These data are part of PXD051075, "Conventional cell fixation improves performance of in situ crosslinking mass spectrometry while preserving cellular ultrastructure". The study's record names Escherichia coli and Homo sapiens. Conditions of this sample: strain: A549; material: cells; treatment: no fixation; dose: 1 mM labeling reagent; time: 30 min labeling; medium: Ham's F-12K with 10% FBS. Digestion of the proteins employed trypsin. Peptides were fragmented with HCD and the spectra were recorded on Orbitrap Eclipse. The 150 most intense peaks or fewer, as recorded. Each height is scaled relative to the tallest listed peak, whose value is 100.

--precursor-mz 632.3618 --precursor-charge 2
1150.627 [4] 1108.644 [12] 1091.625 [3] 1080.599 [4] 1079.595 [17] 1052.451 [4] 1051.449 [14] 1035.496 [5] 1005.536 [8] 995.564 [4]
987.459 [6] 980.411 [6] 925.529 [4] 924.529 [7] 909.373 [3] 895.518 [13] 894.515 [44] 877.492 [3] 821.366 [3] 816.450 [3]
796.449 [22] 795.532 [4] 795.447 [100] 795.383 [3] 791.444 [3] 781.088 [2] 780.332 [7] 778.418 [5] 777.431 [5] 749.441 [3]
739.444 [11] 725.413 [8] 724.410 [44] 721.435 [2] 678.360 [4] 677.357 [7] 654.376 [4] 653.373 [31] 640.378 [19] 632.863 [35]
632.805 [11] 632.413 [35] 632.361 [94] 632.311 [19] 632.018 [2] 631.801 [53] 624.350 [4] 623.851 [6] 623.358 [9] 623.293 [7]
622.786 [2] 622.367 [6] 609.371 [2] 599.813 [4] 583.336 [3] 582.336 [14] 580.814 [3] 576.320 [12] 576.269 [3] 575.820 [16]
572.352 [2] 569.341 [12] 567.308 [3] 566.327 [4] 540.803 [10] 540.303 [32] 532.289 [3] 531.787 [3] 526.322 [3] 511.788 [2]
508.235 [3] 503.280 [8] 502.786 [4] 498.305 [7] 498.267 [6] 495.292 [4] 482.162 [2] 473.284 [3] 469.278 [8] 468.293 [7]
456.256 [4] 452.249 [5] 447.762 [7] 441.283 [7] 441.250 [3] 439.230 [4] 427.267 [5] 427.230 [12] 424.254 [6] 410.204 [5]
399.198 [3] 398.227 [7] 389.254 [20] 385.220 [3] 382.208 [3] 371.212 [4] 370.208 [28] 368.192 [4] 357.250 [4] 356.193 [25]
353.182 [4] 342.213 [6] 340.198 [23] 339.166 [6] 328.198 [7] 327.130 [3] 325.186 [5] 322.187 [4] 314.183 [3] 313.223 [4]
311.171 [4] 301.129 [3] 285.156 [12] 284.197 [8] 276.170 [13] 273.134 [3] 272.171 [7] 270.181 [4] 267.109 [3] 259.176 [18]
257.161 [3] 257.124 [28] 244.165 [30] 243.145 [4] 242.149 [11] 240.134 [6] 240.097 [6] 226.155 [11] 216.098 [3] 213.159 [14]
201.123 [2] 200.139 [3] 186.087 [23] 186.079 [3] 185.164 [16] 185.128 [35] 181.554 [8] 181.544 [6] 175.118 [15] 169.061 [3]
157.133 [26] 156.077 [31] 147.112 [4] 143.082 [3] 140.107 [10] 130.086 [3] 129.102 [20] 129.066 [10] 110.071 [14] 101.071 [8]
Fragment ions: 101.07 imm Q; 110.07 imm H; 129.07 int(AG); 143.08 int(AA); 156.08 y1+; 157.13 a2+; 185.13 b2+; 186.09 int(GQ); 242.15 b3+; 243.15 int(NK); 257.12 int(AGQ); 285.16 int(GQV); 313.22 int(KK[+56.0262]); 314.18 int(ANK); 322.19 y2-H2O+; 340.20 y2+; 342.21 a4+; 353.18 b4-NH3+; 356.19 int(AGQV); 370.21 b4+; 371.21 b4+ isotope; 385.22 int(AANK); 398.23 y7++; 427.27 int(NKK[+56.0262]); 441.28 a5+; 447.76 y8++; 452.25 b5-NH3+; 468.29 y3+; 469.28 b5+; 498.31 int(ANKK[+56.0262]); 503.28 y9-NH3++; 511.79 y9++; 531.79 y10-NH3++; 532.29 y10-NH3++ isotope; 540.30 y10++; 540.80 y10++ isotope; 567.31 y11-NH3++; 575.82 y11++; 576.32 y11++ isotope; 582.34 y4+; 583.34 y4+ isotope; 623.36 precursor-H2O++; 623.85 precursor-NH3++; 624.35 precursor-NH3++ isotope; 632.36 precursor++; 632.86 precursor++ isotope; 653.37 y5+; 654.38 y5+ isotope; 724.41 y6+; 725.41 y6+ isotope; 778.42 b9-H2O+; 795.45 y7+; 796.45 y7+ isotope; 877.49 y8-NH3+; 894.52 y8+; 895.52 y8+ isotope; 924.53 b10+; 925.53 b10+ isotope; 1079.60 y10+; 1080.60 y10+ isotope; 1091.63 b11-NH3+; 1108.64 b11+; 1150.63 y11+
Assignment: IAGQVAAANKK[+56.0262]H - fairly high
Formula: C55H94N18O16
Monoisotopic mass: 1262.7095 Da
Error: -0.4 ppm
Explained intensity: 60%
Bond coverage: 11 of 11
Protein's organism: Homo sapiens